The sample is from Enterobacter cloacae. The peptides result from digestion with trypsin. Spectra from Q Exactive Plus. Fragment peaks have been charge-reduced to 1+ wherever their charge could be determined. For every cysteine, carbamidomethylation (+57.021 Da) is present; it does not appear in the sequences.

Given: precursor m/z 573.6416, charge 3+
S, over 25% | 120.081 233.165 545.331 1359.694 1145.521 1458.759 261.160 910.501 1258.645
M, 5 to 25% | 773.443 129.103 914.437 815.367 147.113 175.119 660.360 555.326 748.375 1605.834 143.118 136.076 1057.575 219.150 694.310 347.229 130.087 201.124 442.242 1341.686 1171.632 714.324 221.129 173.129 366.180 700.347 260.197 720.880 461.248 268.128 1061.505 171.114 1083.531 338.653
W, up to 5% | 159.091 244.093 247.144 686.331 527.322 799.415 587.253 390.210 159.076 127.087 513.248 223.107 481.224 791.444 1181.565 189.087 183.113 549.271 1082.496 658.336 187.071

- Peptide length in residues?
  The peptide has 15 residues.

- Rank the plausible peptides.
  LFVTSNFHLDPTSLK
Estimated probability: 99%
Other contenders: n/a

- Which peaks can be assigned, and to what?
  imm F: 120.08
a2: 233.17
y5: 545.33
y12: 1359.69
y13: 1458.76
b2: 261.16
y8: 910.50
y11: 1258.65
y7: 773.44
y1-H2O: 129.10
y1: 147.11
y6: 660.36
y14: 1605.83
y9: 1057.58
int. FV-CO: 219.15
y3: 347.23
y1-NH3: 130.09
int. VT: 201.12
y12-H2O: 1341.69
int. VT-CO: 173.13
int. HLD: 366.18
y2: 260.20
y13-H2O^2: 720.88
int. FV: 247.14
y5-H2O: 527.32
int. FHLD: 513.25
int. TS: 189.09
int. VT-H2O: 183.11

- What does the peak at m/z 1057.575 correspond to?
  mz=1057.575; ion=y9; description=the last 9 residues (FHLDPTSLK), charge 1+

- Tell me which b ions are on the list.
  b2.

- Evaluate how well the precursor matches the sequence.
  Expected m/z 573.6419; deviation -0.6 ppm.